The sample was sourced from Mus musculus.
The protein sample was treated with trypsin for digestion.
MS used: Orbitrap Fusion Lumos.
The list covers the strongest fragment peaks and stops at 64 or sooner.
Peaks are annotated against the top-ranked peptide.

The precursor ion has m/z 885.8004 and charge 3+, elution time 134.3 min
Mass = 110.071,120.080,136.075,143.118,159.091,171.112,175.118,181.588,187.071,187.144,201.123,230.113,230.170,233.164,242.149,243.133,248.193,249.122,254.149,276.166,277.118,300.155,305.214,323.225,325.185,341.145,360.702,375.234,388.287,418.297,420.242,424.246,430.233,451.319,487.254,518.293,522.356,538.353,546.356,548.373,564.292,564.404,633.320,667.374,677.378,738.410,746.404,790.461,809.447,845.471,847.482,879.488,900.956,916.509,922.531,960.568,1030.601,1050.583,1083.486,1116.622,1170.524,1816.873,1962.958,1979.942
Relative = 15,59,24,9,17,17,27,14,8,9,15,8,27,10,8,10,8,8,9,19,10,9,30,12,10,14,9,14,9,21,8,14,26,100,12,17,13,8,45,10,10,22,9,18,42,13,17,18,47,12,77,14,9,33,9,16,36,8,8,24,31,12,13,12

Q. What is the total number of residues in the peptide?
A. 22 residues in total.

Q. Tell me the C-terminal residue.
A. The residue is arginine (R).

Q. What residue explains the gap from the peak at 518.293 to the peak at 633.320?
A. The gap equals 115.027 and corresponds to aspartate (D), which has a residue mass of 115.027.

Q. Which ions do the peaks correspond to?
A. b(6) at 847.482, F immonium at 120.080, b(4) at 677.378, y(8) at 916.509, whole tag at 305.214, y(1) at 175.118, y(10) at 1116.622, y(2) at 276.166, b(5) at 790.461, y(4) at 518.293, y(6) at 746.404, b(7) at 960.568, y(7) at 845.471, b(3) at 564.292, y(5) at 633.320, int GLA at 242.149, b(1) at 420.242

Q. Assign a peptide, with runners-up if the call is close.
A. (tmtpro)-DSGILGLAMDDFSIAVLDIETR
Certainty: 0.99
Could also be: none in contention

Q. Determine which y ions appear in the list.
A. y1, y2, y4, y5, y6, y7, y8 and y10.

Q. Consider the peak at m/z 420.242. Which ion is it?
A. m/z 420.242 is assigned as b(1), that is, the first residue (D), charge 1+.

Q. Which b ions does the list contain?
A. b1, b3, b4, b5, b6 and b7.